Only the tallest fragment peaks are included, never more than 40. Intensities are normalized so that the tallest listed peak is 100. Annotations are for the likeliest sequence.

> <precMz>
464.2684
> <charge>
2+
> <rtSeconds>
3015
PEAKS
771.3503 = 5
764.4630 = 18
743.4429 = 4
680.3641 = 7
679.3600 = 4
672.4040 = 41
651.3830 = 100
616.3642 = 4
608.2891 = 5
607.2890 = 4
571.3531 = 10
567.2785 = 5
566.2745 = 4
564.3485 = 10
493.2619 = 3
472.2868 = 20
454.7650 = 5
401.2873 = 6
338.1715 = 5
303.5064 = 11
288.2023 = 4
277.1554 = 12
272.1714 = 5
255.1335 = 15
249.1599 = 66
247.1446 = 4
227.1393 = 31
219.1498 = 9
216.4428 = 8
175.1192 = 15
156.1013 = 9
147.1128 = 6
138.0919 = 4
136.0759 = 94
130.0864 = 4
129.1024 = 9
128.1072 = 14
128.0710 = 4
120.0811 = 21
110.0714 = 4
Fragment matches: y5 651.3830, imm. Y 136.0759, a2 249.1599, y6 764.4630, y1 175.1192, b2 277.1554, y4 564.3485, y3 401.2873, y2 288.2023
First choice: YLSYLLR
Assignment confidence: 99%
Modified residues: none; Theoretical neutral mass: 926.5226 Da; Error: -0.3 ppm; Intensity explained: 53%; Cleavages seen: 6 of 6; Precursor neutral mass: 926.522 Da

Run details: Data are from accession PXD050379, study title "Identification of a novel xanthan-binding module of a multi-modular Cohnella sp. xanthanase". Species of origin: Cohnella sp. Experimental condition: strain: 56 VKM B-36720; genome: JAZDQE000000000; material: culture supernatant (secretome); extract: in-gel tryptic digest. enzyme=trypsin. How were the spectra acquired? On Q Exactive HF, using HCD.